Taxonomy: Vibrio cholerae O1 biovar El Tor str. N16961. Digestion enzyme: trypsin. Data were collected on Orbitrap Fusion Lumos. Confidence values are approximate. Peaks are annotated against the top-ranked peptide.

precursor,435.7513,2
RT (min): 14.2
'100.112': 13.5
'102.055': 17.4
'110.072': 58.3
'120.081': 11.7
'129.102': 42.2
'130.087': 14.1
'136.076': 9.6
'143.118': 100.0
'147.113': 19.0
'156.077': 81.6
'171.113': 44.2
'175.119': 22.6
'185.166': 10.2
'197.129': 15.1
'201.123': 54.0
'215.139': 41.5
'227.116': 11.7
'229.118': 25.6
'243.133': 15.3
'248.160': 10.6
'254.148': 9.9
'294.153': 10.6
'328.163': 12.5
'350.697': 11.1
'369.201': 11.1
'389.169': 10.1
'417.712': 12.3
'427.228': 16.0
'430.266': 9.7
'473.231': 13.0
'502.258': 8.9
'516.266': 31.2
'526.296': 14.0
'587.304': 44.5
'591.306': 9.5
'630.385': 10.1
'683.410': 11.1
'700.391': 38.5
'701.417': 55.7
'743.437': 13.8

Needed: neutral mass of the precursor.
869.488 Da, where the mass equals 2 times (m/z − 1.00728).

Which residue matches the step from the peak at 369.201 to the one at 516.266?
The gap equals 147.065 and corresponds to phenylalanine (F), which has a residue mass of 147.068.

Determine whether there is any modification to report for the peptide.
None to report.

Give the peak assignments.
ion	m/z
y1	175.119
y3	369.201
y4	516.266
y5	587.304
y5++	294.153
y6	700.391
y6++	350.697
b2	171.113
a2	143.118
Imm-H	110.072
Imm-F	120.081

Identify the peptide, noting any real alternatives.
AVIAFHGR
Assignment confidence: 0.99
Also possible: none in contention

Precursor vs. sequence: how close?
The calculated m/z comes out at 435.7509, for an error of +1.0 ppm.

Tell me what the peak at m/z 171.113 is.
m/z 171.113 corresponds to b2, i.e. the first 2 residues (AV), charge 1+.

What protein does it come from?
ADP-L-glycero-D-manno-heptose-6-epimerase (hldD, Q06963), residues 254 to 261.